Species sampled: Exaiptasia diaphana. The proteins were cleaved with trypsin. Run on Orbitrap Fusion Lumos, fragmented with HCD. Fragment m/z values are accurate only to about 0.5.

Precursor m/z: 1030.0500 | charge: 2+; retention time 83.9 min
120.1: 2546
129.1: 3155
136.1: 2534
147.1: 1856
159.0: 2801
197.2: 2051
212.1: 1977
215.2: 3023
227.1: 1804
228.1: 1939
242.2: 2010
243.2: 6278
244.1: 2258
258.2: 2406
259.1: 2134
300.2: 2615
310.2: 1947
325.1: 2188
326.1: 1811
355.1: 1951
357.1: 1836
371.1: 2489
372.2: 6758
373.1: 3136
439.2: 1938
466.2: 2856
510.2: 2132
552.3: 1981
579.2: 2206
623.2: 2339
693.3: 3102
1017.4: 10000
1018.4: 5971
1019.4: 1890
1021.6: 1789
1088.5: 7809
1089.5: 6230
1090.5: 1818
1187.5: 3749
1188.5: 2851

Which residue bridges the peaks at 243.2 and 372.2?
The gap is 129.0, which matches glutamate (E), residue mass 129.0.

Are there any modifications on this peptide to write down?
Modifications to report: none.

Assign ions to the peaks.
y_1 at 147.1; y_2 at 310.2; y_4 at 466.2; y_5 at 579.2; y_6 at 693.3; y_9 at 1017.4; y_10 at 1088.5; y_11 at 1187.5; b_2 at 243.2; b_3 at 372.2; y_1-18 at 129.1; a_2 at 215.2; Y immonium at 136.1; W immonium at 159.0; y_9 13C at 1018.4; y_10 13C at 1089.5; y_11 13C at 1188.5

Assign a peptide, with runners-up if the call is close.
  IEEINSWVAPNINLGVYK [99%]

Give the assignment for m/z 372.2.
That peak, m/z 372.2, is b_3: the first 3 residues (IEE), charge 1+.